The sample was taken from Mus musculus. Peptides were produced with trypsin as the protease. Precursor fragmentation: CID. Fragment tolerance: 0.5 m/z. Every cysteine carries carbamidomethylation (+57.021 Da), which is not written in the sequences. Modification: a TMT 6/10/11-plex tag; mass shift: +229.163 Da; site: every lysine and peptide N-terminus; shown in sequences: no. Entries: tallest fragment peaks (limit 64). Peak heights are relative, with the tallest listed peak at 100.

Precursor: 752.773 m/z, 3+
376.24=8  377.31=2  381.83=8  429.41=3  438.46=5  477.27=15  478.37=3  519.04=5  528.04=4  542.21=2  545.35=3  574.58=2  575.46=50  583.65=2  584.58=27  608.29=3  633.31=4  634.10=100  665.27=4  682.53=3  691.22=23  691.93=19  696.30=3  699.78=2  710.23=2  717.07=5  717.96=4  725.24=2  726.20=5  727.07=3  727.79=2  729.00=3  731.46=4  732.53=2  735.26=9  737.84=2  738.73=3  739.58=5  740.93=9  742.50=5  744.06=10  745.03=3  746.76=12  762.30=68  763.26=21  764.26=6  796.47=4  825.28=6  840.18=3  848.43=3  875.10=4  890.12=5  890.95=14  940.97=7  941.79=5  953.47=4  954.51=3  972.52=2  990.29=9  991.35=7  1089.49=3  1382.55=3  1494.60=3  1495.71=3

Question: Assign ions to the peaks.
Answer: 376.24 (y(1)); 477.27 (y(2)); 608.29 (y(3)); 665.27 (y(4)); 762.30 (y(5)); 990.29 (y(7)); 1089.49 (y(8)); 545.35 (y(8)^2); 726.20 (b(5)); 953.47 (b(7)); 584.58 (b(9)^2); 634.10 (b(10)^2); 691.22 (b(11)^2); 796.47 (b(13)^2); 890.95 (b(15)^2); 940.97 (b(16)^2); 972.52 (y(7)-18); 575.46 (b(9)-18^2); 746.76 (p-18^3); 377.31 (y(1) M+1); 478.37 (y(2) M+1); 727.07 (b(5) M+1); 763.26 (y(5) M+1); 954.51 (b(7) M+1); 991.35 (y(7) M+1)

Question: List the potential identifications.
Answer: SPNVVNLTLVDLPGMTK 0.99